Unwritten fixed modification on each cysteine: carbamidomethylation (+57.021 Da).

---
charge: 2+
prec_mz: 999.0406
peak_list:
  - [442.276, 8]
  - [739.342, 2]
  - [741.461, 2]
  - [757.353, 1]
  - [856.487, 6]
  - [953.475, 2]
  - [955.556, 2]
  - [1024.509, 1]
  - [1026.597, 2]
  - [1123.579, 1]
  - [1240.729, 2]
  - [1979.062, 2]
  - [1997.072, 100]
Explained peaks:
ion	m/z
y4	442.28
b7-H2O	739.34
y7	741.46
b7	757.35
y8	856.49
b8-H2O	953.48
y9	955.56
b9-H2O	1024.51
y10	1026.60
b10-H2O	1123.58
y11	1240.73
precursor	1997.07
Match: EPMQTGIK(hib)AVDSLVPIGR (unlikely, 30%) or EPMQTGLK(hib)AVDSLVPIGR (unlikely, 10%) or other (possible, 60%)
Observed mass: 1996.067 Da

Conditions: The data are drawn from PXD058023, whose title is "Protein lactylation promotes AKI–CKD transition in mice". Material from Mus musculus was analysed. Sample details: material: kidney. The peptides come from proteins digested with trypsin. For these measurements the instrument was timsTOF Pro. These are deconvoluted peaks, so an ion of higher charge, the precursor included, can appear at its 1+ m/z.